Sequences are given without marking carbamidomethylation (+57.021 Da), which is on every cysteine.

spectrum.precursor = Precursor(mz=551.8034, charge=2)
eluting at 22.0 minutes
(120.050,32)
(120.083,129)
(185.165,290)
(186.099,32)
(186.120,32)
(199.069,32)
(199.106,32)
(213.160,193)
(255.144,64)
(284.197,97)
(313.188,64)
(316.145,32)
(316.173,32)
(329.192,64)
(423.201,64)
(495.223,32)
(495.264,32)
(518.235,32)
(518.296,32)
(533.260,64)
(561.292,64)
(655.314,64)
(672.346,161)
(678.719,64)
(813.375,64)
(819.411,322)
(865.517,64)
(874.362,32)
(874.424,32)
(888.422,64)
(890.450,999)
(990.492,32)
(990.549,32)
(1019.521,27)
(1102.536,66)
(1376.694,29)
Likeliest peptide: IVAFSQQGPR, 99%
Formula: C49H79N15O14
Intensity explained: 70%
Cleavages seen: 6 of 9
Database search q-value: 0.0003
Source protein: AT-hook motif nuclear-localized protein (LOC101512367, A0A1S2YW04)
Position in protein: 173-182
Organism: Cicer arietinum
Neutral mass: 1101.592 Da
Order not fixed by the main ion series: G8-R10
Peak annotations:
mz,ion
120.08,imm(F)
185.17,a2
213.16,b2
255.14,y2-17
284.20,b3
329.19,y3
495.26,y9^2
518.30,b5
655.31,y6-17
672.35,y6
819.41,y7
890.45,y8

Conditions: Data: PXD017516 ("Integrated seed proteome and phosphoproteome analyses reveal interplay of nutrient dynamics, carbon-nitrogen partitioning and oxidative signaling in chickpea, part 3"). Sample origin: Cicer arietinum. Protease for the digest: trypsin. Acquisition was done on TripleTOF 6600.